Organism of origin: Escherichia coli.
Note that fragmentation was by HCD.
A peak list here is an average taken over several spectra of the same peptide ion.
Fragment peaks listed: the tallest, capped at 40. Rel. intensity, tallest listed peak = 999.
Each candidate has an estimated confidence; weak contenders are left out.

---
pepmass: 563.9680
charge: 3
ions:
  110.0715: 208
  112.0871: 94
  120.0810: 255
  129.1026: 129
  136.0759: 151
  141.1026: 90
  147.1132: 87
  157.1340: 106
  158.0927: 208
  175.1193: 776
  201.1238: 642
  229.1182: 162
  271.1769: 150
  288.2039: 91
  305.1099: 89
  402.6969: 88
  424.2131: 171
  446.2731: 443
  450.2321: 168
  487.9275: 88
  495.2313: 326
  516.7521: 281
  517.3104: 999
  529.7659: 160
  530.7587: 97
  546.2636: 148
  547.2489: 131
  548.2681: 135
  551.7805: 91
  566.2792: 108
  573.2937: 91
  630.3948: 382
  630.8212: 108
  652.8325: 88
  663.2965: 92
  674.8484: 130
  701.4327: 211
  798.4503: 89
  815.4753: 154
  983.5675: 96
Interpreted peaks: 175.1193 -> y1, 288.2039 -> y2, 446.2731 -> y4, 517.3104 -> y5, 630.3948 -> y6, 701.4327 -> y7, 815.4753 -> y8, 983.5675 -> y10, 158.0927 -> y1-17, 271.1769 -> y2-17, 798.4503 -> y8-17, 112.0871 -> imm R-17
Top hit: DLLGATNPANALAGTLR + a sodium ion in place of a proton (+21.982 Da) (site open) (secure)